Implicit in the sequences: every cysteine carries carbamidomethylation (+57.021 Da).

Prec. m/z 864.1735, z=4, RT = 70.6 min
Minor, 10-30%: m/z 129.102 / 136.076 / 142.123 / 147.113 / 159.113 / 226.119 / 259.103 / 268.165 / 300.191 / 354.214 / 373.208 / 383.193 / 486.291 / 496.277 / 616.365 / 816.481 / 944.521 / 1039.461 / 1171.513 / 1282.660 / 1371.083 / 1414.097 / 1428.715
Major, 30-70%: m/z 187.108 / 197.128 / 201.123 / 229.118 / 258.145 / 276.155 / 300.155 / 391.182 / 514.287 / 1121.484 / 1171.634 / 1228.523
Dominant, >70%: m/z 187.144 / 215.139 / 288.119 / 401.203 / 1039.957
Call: ITADLLSNGIDVYPQKEFDEDSEDRLVN[+0.9840]EK (tentative)
Fragment annotation: 147.113 is y1, 276.155 is y2, 391.182 is y3, 215.139 is b2, 401.203 is b4, 514.287 is b5, 129.102 is y1-H2O, 258.145 is y2-H2O, 197.128 is b2-H2O, 268.165 is b3-H2O, 383.193 is b4-H2O, 496.277 is b5-H2O, 187.144 is a2, 373.208 is a4, 486.291 is a5, 259.103 is SNG internal, 288.119 is TAD internal, 300.155 is ADL internal, 354.214 is PQK internal, 136.076 is immonium Y

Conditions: Sample species: Homo sapiens. The sample: clinical group: histologically normal; time: adult; material: CD8+ T cells; extract: basic reversed-phase peptide fractionation; method: basic reversed-phase fractionation, LTQ Orbitrap Elite; fraction: 14. Protease: trypsin. For these spectra the fragmentation method was HCD.